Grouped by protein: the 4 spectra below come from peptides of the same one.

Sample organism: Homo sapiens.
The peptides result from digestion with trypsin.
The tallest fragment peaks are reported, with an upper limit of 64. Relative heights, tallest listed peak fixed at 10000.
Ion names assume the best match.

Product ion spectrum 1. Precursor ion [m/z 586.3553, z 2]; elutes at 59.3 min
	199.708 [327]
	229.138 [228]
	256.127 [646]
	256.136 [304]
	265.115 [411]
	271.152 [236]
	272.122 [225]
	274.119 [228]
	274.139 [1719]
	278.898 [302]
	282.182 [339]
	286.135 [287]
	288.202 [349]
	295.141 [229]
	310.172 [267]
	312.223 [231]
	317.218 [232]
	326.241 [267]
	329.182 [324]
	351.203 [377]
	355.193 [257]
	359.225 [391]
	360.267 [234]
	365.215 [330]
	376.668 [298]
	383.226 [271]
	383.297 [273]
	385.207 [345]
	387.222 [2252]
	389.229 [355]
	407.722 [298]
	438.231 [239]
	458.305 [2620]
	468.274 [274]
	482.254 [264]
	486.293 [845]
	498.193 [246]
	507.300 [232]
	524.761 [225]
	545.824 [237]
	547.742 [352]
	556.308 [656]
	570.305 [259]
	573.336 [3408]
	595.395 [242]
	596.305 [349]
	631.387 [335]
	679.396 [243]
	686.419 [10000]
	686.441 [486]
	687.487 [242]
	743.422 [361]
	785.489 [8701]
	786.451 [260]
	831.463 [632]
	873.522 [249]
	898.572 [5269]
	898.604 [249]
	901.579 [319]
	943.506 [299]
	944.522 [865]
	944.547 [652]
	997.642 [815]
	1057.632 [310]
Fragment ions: 288.202 = y2 +LR, 458.305 = y4 +GL, 573.336 = y5 +D, 686.419 = y6 +I, 785.489 = y7 +V, 898.572 = y8 +L, 997.642 = y9 +V, 274.139 = b3 +SSV, 387.222 = b4 +L, 486.293 = b5 +V, 556.308 = y5-NH3, 256.127 = b3-H2O, 385.207 = internal VIDG
First choice: SSVLVIDGLLR, probability 99%

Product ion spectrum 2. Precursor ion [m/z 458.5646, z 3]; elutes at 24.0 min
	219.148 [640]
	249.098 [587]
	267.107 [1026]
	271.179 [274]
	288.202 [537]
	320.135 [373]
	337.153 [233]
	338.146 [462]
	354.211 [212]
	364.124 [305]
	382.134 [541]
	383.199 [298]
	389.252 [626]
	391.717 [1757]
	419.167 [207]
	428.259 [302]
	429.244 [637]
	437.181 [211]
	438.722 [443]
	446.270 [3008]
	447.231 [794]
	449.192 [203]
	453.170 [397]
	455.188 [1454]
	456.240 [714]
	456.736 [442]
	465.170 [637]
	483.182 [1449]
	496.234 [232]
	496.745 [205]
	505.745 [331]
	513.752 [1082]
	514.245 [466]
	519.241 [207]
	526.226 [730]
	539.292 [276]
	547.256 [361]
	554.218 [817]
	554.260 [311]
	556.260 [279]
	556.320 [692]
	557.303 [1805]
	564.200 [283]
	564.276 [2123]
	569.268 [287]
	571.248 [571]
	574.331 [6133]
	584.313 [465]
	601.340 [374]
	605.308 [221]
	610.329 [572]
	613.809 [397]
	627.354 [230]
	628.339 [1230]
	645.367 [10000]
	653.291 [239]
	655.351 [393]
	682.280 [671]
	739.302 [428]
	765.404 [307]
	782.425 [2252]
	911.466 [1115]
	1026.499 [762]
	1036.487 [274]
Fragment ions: 288.202 = y2 +LR, 389.252 = y3 +T, 446.270 = y4 +G, 574.331 = y5 +Q, 645.367 = y6 +A, 782.425 = y7 +H, 391.717 = y7 2+, 911.466 = y8 +E, 456.240 = y8 2+, 1026.499 = y9 +D, 513.752 = y9 2+, 564.276 = y10 2+ +T, 613.809 = y11 2+ +V, 271.179 = y2-NH3, 428.259 = y4-H2O, 429.244 = y4-NH3, 556.320 = y5-H2O, 557.303 = y5-NH3, 627.354 = y6-H2O, 628.339 = y6-NH3, 765.404 = y7-NH3, 383.199 = y7-NH3 2+, 447.231 = y8-H2O 2+, 219.148 = a2, 249.098 = internal EH-H2O, 267.107 = internal EH, 320.135 = internal EHA-H2O, 338.146 = internal EHA, 364.124 = internal DEH-H2O, 382.134 = internal DEH, 453.170 = internal DEHA, 483.182 = internal TDEH
First choice: FVTDEHAQGTLR, probability 99%

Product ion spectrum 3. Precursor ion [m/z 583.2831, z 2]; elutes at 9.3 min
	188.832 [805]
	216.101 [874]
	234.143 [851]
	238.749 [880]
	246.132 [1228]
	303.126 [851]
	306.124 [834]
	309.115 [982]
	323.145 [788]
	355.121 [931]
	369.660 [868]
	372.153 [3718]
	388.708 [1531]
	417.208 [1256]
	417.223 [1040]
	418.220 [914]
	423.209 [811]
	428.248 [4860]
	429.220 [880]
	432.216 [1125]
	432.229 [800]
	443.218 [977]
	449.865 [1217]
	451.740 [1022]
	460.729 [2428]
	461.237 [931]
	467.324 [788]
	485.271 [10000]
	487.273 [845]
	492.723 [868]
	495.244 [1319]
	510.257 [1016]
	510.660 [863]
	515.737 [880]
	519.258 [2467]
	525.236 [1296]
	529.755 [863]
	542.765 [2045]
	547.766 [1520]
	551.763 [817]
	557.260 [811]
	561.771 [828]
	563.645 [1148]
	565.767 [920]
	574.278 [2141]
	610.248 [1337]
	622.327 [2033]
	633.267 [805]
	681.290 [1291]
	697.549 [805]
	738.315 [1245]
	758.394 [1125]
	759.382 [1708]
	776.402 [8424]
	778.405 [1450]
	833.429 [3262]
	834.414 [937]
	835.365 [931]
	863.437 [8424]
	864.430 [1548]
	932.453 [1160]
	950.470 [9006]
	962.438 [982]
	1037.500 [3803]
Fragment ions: 234.143 = y2 +SK, 428.248 = y4 +PP, 485.271 = y5 +G, 622.327 = y6 +H, 776.402 = y8 +PG, 388.708 = y8 2+, 863.437 = y9 +S, 432.216 = y9 2+, 950.470 = y10 +S, 1037.500 = y11 +S, 519.258 = y11 2+, 216.101 = b2 +[Carbamidomethyl]-AS, 303.126 = b3 +S, 681.290 = b7, 738.315 = b8 +G, 369.660 = b8 2+, 835.365 = b9 +P, 758.394 = y8-H2O, 759.382 = y8-NH3, 423.209 = y9-H2O 2+, 932.453 = y10-H2O, 510.257 = y11-H2O 2+, 372.153 = b4-H2O, 574.278 = precursor-H2O 2+
First choice: [Carbamidomethyl]-ASSSPGHGPPSK, probability 85%

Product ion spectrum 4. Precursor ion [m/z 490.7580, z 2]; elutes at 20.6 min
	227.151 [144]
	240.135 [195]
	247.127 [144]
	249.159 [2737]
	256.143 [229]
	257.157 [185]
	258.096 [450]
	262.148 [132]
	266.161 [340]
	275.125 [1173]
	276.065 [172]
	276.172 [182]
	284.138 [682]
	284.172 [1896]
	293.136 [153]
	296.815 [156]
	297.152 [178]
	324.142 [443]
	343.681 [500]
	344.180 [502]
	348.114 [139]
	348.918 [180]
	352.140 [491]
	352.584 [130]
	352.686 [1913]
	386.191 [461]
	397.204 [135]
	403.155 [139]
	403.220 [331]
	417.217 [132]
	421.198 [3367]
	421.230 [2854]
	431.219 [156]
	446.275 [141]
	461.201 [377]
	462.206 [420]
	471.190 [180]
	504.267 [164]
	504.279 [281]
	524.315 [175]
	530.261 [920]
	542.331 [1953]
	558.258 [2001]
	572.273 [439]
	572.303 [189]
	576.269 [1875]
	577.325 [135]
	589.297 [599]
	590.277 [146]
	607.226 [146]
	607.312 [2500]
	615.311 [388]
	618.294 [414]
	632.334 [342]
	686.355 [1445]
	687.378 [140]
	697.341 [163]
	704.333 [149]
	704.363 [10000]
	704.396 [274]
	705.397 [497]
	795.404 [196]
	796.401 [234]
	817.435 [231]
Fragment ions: 284.172 = y2 +HK, 421.230 = y3 +H, 607.312 = y4 +W, 704.363 = y5 +P, 352.686 = y5 2+, 817.435 = y6 +L, 697.341 = b5, 266.161 = y2-H2O, 403.220 = y3-H2O, 589.297 = y4-H2O, 590.277 = y4-NH3, 249.159 = a2, 256.143 = internal PW-CO, 275.125 = internal HH, 284.138 = internal PW, 421.198 = internal PWH, 461.201 = internal WHH, 558.258 = internal PWHH
First choice: YLPWHHK, probability 99%

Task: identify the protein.
Glucagon receptor (GCGR, P47871).

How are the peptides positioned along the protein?
YLPWHHK (84-90), SSVLVIDGLLR (189-199), FVTDEHAQGTLR (367-378), ASSSPGHGPPSK (435-446).

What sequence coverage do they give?
42 out of 477 residues (9%).